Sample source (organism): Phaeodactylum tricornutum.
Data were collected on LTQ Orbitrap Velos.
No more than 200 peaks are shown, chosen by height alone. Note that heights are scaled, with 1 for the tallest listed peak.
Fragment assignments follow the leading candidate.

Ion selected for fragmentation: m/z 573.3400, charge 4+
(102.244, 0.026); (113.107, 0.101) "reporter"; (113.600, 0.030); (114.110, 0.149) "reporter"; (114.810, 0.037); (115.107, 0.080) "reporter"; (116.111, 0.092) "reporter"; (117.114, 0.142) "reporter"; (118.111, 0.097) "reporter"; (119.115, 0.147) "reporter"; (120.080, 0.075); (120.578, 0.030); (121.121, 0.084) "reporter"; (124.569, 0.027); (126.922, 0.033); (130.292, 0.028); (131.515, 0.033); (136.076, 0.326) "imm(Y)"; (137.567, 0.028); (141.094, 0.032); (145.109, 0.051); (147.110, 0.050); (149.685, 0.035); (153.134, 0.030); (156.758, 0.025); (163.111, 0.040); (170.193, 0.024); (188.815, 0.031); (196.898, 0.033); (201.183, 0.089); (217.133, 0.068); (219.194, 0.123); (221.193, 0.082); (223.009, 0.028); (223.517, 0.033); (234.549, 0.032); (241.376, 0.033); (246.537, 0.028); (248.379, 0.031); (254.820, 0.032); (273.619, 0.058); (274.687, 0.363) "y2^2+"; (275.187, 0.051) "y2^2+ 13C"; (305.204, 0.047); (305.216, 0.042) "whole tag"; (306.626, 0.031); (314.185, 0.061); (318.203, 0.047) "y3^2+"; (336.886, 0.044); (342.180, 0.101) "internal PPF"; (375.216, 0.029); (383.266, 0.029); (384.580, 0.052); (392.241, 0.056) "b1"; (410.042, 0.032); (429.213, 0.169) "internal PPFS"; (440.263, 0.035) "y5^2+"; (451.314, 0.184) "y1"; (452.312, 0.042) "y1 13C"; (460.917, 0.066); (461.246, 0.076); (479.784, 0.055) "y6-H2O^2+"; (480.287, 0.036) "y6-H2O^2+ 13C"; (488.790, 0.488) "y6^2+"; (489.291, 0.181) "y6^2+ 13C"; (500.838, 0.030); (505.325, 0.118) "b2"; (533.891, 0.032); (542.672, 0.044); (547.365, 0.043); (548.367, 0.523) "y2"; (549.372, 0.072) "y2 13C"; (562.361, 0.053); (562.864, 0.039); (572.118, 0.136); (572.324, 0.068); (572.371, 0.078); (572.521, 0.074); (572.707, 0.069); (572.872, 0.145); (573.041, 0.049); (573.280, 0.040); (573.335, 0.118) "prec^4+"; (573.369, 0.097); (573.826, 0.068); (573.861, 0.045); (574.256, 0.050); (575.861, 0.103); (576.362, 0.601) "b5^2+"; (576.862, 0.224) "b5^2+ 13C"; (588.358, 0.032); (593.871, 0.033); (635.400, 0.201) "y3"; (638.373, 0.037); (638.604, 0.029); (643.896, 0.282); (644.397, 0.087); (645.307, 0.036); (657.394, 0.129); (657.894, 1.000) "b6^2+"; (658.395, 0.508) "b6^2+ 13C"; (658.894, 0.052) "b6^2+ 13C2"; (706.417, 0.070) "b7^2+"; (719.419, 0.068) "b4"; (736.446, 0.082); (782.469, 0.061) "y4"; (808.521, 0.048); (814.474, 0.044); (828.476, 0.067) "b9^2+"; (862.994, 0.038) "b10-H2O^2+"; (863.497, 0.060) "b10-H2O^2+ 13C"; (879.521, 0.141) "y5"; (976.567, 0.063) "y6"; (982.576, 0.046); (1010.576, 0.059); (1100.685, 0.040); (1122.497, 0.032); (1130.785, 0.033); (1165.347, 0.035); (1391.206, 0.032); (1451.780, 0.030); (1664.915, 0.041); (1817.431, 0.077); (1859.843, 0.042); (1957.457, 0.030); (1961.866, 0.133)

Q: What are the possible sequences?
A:
1) (itraq8)-SLVDK(itraq8)YPPFSPK(itraq8) | very strong

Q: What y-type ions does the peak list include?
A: y1, y2, y3, y4, y5 and y6.

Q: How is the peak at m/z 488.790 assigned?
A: The identity of the m/z 488.790 peak is y6^2+: the last 6 residues (PPFSPK), charge 2+.